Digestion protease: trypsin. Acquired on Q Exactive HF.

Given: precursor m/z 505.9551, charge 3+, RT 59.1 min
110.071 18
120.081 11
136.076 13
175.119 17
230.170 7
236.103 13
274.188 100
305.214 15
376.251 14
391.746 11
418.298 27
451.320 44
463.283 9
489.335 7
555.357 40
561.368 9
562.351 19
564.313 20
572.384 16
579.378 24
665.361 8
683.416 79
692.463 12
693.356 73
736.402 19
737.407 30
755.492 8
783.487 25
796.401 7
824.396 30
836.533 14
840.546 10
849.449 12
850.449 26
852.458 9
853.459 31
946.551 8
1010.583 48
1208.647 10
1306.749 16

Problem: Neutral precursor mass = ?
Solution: 1514.843 Da, where the mass equals 3 times (m/z − 1.00728).

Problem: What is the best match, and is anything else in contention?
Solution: [+304.2071]-MQEMLQK[+304.2071] (near certain, 99%)

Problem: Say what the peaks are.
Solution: 305.214: whole tag; 451.320: y1; 561.368: y2-H2O; 562.351: y2-NH3; 564.313: b2; 579.378: y2; 665.361: a3; 692.463: y3; 693.356: b3; 796.401: a4; 824.396: b4

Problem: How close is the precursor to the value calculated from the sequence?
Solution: Since the calculated m/z is 505.9555, the error works out to -0.7 ppm.

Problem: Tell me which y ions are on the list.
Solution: y1, y2 and y3.

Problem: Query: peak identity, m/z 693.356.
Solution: m/z 693.356, ion b3, the first 3 residues (MQE), charge 1+.

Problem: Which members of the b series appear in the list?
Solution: b2, b3 and b4.